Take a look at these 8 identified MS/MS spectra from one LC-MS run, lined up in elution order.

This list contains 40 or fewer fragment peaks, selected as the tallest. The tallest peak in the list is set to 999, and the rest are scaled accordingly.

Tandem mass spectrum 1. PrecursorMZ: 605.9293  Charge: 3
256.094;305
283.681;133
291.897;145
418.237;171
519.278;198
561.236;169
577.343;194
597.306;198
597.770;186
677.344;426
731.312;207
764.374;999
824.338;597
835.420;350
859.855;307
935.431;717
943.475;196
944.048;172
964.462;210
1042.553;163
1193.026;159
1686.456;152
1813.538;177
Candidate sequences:
  DSASESSTSEASASTDVGK, 0.90
Mods: none
Species: Myxococcus xanthus
Peak identities: y4+ = 418.237 | y5+ = 519.278 | y7+ = 677.344 | y8+ = 764.374 | y9+ = 835.420 | y10+ = 964.462 | b3-H2O+ = 256.094

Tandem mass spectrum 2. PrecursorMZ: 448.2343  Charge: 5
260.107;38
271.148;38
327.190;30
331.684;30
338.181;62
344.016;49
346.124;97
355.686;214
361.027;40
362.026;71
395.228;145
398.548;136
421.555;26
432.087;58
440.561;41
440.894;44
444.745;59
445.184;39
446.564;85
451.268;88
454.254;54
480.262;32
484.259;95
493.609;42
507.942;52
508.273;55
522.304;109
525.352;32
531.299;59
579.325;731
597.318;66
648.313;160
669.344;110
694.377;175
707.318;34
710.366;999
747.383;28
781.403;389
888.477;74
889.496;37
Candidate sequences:
  TEDVLSAALGSPHAPLSHHAAR, 0.90
Mods: none
Species: Myxococcus xanthus
Peak identities: y4+ = 454.254 | y8+ = 888.477 | y8++ = 444.745 | y9++ = 480.262 | y11++ = 597.318 | y11+++ = 398.548 | y13++ = 669.344 | y13+++ = 446.564 | y14+++ = 484.259 | y15+++ = 507.942 | b3+ = 346.124 | y15+++ isotope = 508.273
Looks chimeric with: LAMGAIYR/2 at m/z 447.75, with y2+ = 338.181 | y3+ = 451.268 | y4+ = 522.304 | y5+ = 579.325 | y6+ = 710.366 | y7+ = 781.403

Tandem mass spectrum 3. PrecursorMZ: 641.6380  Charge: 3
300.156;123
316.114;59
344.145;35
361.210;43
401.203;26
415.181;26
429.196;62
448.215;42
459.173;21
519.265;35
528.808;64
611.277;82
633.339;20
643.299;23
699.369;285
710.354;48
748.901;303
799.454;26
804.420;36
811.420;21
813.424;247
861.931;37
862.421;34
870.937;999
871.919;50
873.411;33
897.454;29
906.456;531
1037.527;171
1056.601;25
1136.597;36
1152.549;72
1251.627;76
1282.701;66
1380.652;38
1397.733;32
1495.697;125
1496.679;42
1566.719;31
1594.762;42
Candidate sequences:
  MKEGQEAIYYVYGESR, 0.90
Mods: none
Species: Myxococcus xanthus
Peak identities: y4+ = 448.215 | y5+ = 611.277 | y6+ = 710.354 | y7+ = 873.411
Looks chimeric with: LADEVDPETRPVLEDVK/3 at m/z 642.33, with b3+ = 300.156 | y3+ = 361.210 | b4+ = 429.196 | y7+ = 799.454 | y9+ = 1056.601 | y11+ = 1282.701 | y12+ = 1397.733

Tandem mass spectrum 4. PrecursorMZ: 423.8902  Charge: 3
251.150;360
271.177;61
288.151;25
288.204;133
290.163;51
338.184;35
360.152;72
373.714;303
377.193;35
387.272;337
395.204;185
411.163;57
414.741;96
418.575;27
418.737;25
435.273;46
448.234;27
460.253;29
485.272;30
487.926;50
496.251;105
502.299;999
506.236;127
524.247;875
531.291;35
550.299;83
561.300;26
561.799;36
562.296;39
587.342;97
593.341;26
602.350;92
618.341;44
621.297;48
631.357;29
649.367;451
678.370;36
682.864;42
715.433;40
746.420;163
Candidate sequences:
  HISGEPFDVLR, 0.99
Mods: none
Species: Myxococcus xanthus
Peak identities: y2+ = 288.204 | y3+ = 387.272 | y4+ = 502.299 | y5+ = 649.367 | y6+ = 746.420 | y6++ = 373.714 | b2+ = 251.150 | b3+ = 338.184 | b4+ = 395.204 | b5+ = 524.247 | b6+ = 621.297 | y2-NH3+ = 271.177 | y4-NH3+ = 485.272 | y5-H2O+ = 631.357 | b4-H2O+ = 377.193 | b5-H2O+ = 506.236 | a5+ = 496.251

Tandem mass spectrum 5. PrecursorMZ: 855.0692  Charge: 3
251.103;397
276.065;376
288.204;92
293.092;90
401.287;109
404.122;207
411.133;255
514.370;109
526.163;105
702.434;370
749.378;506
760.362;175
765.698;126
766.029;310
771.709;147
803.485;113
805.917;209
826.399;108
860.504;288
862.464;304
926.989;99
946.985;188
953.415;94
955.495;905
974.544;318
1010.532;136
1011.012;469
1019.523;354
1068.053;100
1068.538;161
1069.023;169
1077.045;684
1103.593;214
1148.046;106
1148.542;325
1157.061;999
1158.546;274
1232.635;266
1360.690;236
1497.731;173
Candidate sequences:
  SYC(cam)DQGELLHQEENGTGMLLLR, 0.99
Mods: carbamidomethylation on C3
Species: Myxococcus xanthus
Peak identities: y2+ = 288.204 | y3+ = 401.287 | y4+ = 514.370 | y6+ = 702.434 | y7+ = 803.485 | y8+ = 860.504 | y9+ = 974.544 | y10+ = 1103.593 | y11+ = 1232.635 | y12+ = 1360.690 | y13+ = 1497.731 | y13++ = 749.378 | y14++ = 805.917 | y15++ = 862.464 | y16++ = 926.989 | y17++ = 955.495 | y18++ = 1019.523 | y19++ = 1077.045 | y20++ = 1157.061 | y20+++ = 771.709 | b2+ = 251.103 | b3+ = 411.133 | b4+ = 526.163 | y17-NH3++ = 946.985 | y18-H2O++ = 1010.532 | y18-NH3++ = 1011.012 | y19-NH3++ = 1068.538 | y20-H2O++ = 1148.046 | y20-NH3++ = 1148.542 | int C(cam)D = 276.065 | int C(cam)DQ = 404.122

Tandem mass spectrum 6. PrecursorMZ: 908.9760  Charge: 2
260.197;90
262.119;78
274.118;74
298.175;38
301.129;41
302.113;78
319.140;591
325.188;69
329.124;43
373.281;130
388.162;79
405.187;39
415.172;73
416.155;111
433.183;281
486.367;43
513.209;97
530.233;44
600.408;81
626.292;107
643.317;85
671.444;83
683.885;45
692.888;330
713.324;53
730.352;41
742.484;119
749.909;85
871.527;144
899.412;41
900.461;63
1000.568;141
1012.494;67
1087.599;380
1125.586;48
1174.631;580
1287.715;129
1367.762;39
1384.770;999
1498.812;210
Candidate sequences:
  NGFNPLSSEEAANILIK, 0.99
Mods: none
Species: Myxococcus xanthus
Peak identities: y2+ = 260.197 | y3+ = 373.281 | y4+ = 486.367 | y5+ = 600.408 | y6+ = 671.444 | y7+ = 742.484 | y8+ = 871.527 | y9+ = 1000.568 | y10+ = 1087.599 | y11+ = 1174.631 | y12+ = 1287.715 | y13+ = 1384.770 | y13++ = 692.888 | y14+ = 1498.812 | y14++ = 749.909 | b3+ = 319.140 | b4+ = 433.183 | b5+ = 530.233 | b6+ = 643.317 | b7+ = 730.352 | y13-H2O++ = 683.885 | b3-H2O+ = 301.129 | b3-NH3+ = 302.113 | b4-H2O+ = 415.172 | b4-NH3+ = 416.155 | b5-NH3+ = 513.209 | b6-NH3+ = 626.292 | b7-NH3+ = 713.324 | a4+ = 405.187 | precursor-NH3++ = 900.461 | int FN = 262.119 | int PLS = 298.175 | int NPL = 325.188

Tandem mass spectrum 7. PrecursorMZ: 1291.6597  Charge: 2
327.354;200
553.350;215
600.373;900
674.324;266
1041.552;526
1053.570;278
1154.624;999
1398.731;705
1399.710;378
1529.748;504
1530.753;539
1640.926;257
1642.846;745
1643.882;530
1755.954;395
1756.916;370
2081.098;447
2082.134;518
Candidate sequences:
  AMAVEPEVLLMDEPASALDPIATAK, 0.90
Mods: none
Species: Myxococcus xanthus
Peak identities: y6+ = 600.373 | y12+ = 1154.624 | y14+ = 1398.731 | y15+ = 1529.748 | y16+ = 1642.846 | y17+ = 1755.954 | y20+ = 2081.098 | b10+ = 1053.570 | y15+ isotope = 1530.753

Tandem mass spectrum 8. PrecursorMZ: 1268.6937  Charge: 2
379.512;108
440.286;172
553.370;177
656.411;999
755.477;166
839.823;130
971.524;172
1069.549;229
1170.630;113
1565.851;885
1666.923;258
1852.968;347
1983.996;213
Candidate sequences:
  AVVLGLMGETPEAVDVEAVPAIISR, 0.90
Mods: none
Species: Myxococcus xanthus
Peak identities: y6+ = 656.411 | y7+ = 755.477 | y15+ = 1565.851 | y18+ = 1852.968 | y19+ = 1983.996 | b5+ = 440.286 | b6+ = 553.370 | b10+ = 971.524

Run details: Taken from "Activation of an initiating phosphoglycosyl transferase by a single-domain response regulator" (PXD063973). The biological source of the sample is Myxococcus xanthus DK 1622. The sample: strain: DK1622 background; material: cells. Enzyme used for proteolysis: trypsin. Instrument: Orbitrap Exploris 480, HCD.